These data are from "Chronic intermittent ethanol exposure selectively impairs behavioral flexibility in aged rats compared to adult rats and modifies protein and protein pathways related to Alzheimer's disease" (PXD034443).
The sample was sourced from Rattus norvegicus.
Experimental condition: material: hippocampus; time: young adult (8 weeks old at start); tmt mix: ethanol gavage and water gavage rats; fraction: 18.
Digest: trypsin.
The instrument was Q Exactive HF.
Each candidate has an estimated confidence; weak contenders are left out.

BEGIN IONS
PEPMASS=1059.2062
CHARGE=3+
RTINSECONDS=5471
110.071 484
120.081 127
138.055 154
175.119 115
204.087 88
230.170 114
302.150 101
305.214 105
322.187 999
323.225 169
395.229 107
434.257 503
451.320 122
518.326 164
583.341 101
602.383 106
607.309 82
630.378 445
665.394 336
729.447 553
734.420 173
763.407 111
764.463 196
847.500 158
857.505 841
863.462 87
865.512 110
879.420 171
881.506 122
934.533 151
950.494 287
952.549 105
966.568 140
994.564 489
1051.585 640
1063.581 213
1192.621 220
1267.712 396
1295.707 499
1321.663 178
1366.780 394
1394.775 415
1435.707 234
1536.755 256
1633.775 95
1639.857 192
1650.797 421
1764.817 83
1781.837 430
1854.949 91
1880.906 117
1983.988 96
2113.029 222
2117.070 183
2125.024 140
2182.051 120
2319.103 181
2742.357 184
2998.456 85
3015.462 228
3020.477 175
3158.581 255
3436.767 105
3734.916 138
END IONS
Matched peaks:
175.119 → y1 +R
322.187 → y2 +F
734.420 → y6
863.462 → y7 +E
950.494 → y8 +S
1063.581 → y9 +I
1192.621 → y10 +E
1321.663 → y11 +E
1435.707 → y12 +N
1536.755 → y13 +T
1650.797 → y14 +N
1781.837 → y15 +M
1880.906 → y16 +V
2125.024 → y18 +PF
2182.051 → y19 +G
2319.103 → y20 +H
2742.357 → y24
434.257 → b1 +[+304.2071]-E
630.378 → b3 +PV
729.447 → b4 +V
857.505 → b5 +Q
994.564 → b6 +H
1051.585 → b7 +G
1295.707 → b9 +PF
1394.775 → b10 +V
763.407 → b11^2+ +M
1639.857 → b12 +N
1854.949 → b14 +TN
1983.988 → b15 +E
2113.029 → b16 +E
1633.775 → y14-NH3
1764.817 → y15-NH3
602.383 → a3
966.568 → a6
1267.712 → a9
1366.780 → a10
302.150 → internal GPF
110.071 → imm(H)
120.081 → imm(F)
305.214 → cleaved tag
Call: [+304.2071]-EPVVQHGPFVMNTNEEISEAILDFR
Est. probability: 0.99
Calculated monoisotopic mass: 3174.5980 Da
Matched intensity: 76%
Bonds covered: 19 of 24
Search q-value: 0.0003
Protein match: Pirin (Pir, Q5M827)
Location: 248-272